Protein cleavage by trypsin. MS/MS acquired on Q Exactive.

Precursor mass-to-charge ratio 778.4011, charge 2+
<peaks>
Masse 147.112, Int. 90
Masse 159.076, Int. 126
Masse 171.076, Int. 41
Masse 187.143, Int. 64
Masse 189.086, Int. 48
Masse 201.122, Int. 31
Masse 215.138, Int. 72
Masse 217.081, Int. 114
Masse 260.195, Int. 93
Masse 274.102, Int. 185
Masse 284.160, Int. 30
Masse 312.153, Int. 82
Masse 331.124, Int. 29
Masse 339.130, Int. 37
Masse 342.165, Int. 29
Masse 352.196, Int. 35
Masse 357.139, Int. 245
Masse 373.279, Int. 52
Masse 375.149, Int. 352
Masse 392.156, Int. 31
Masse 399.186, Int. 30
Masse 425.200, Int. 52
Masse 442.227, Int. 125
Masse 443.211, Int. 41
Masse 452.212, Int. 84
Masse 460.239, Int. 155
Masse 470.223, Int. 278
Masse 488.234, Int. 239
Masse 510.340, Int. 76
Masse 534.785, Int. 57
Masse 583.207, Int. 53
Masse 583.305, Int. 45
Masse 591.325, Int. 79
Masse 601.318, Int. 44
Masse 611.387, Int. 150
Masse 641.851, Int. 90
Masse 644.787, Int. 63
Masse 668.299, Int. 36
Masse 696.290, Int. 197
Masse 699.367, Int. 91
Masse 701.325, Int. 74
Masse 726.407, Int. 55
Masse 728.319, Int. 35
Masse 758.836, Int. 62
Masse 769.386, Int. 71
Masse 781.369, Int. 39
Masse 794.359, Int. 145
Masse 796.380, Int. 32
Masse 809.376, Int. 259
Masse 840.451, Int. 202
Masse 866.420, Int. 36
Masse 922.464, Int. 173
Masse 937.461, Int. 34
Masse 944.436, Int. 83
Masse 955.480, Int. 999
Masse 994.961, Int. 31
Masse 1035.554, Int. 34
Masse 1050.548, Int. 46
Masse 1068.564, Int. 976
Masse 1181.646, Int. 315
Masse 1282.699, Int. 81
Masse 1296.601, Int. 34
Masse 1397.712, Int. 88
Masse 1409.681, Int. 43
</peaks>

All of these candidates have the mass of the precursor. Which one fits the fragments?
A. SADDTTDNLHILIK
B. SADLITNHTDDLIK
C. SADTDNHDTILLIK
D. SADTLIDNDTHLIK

D
In terms of matched b and y ions, the counts are 11 for A, 13 for B, 14 for C and 23 for D.

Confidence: near certain
Ions assigned: 147.11 [y1+] | 159.08 [b2+] | 187.14 [internal TL-CO] | 189.09 [internal DT-CO] | 215.14 [internal TL] | 217.08 [internal DT] | 260.20 [y2+] | 274.10 [b3+] | 331.12 [internal NDT] | 352.20 [internal THL] | 357.14 [b4-H2O+] | 373.28 [y3+] | 375.15 [b4+] | 460.24 [a5+] | 470.22 [b5-H2O+] | 488.23 [b5+] | 510.34 [y4+] | 534.79 [y9++] | 583.31 [b6-H2O+] | 591.33 [y10++] | 601.32 [b6+] | 611.39 [y5+] | 641.85 [y11++] | 699.37 [y12++] | 726.41 [y6+] | 769.39 [p-H2O++] | 840.45 [y7+] | 937.46 [y8-H2O+] | 955.48 [y8+] | 1050.55 [y9-H2O+] | 1068.56 [y9+] | 1181.65 [y10+] | 1282.70 [y11+] | 1296.60 [b12+] | 1397.71 [y12+] | 1409.68 [b13+]